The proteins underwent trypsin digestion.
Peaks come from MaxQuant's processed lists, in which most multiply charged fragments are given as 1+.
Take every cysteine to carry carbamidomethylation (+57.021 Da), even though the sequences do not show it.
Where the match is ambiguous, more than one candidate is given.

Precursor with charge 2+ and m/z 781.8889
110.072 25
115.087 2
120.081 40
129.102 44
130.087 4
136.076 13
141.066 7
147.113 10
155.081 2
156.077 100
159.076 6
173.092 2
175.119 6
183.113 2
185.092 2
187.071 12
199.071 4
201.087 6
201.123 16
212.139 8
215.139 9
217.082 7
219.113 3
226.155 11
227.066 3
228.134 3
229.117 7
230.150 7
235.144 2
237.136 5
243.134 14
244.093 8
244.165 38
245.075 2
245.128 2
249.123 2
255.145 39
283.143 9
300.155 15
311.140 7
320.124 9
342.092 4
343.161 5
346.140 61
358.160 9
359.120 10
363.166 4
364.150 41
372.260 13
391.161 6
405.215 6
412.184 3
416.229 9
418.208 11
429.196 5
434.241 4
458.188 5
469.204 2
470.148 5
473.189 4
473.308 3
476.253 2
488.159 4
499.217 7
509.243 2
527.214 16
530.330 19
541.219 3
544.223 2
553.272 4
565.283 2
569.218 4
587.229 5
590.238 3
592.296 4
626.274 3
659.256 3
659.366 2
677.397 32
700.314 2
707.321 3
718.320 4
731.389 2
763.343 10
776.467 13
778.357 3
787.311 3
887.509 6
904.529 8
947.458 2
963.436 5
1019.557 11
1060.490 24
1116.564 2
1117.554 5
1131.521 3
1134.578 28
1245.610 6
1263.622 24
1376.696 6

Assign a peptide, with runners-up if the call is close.
ADIEDDQVFGTKPK
Confidence: 0.99

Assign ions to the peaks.
mz,ion
120.08,imm(F)
129.10,y1-H2O
130.09,y1-NH3
147.11,y1
159.08,a2
187.07,b2
226.16,y2-H2O
244.17,y2
300.16,b3
343.16,internal DQV
358.16,internal DIE
359.12,internal DDQ
372.26,y3
405.22,internal VFGT
429.20,b4
434.24,internal FGTK
458.19,internal DDQV
473.19,internal DIED
473.31,y4
488.16,internal EDDQ
530.33,y5
544.22,b5
659.26,b6
677.40,y6
776.47,y7
787.31,b7
904.53,y8
1019.56,y9
1116.56,y10-H2O
1117.55,y10-NH3
1134.58,y10
1245.61,y11-H2O
1263.62,y11
1376.70,y12

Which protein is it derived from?
SFRICE_002854 (SFRICE_002854, A0A2H1WYE1, Spodoptera frugiperda), residues 27 to 40 (other genes whose proteins hold it: 1).